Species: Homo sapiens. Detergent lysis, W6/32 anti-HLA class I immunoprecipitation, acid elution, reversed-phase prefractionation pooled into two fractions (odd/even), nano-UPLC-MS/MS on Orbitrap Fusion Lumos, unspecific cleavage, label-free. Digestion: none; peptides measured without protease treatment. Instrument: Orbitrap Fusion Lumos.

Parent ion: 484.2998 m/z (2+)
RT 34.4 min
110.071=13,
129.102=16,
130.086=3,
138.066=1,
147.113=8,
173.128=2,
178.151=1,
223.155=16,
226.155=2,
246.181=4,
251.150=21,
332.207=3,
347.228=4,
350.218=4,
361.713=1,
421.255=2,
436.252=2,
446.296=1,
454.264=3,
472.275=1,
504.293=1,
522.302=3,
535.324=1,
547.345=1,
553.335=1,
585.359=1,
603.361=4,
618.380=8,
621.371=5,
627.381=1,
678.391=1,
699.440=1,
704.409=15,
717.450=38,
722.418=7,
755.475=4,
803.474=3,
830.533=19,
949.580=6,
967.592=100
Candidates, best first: {"HLVATVTVK": 0.99}
Mods: none | Monoisotopic mass: 966.5862 Da | Intensity explained: 92% | Neutral mass: 966.585 Da | Order taken from the database: none
Identified fragments: y1 (147.11), y2 (246.18), y3 (347.23), y4 (446.30), y5 (547.35), y6 (618.38), y7 (717.45), y8 (830.53), b2 (251.15), b3 (350.22), b4 (421.26), b5 (522.30), b6 (621.37), b7 (722.42), b7++ (361.71), y1-H2O (129.10), y1-NH3 (130.09), y7-H2O (699.44), b3-H2O (332.21), b5-H2O (504.29), b6-H2O (603.36), b7-H2O (704.41), b8-H2O (803.47), a2 (223.16), parent (967.59), Imm-H (110.07)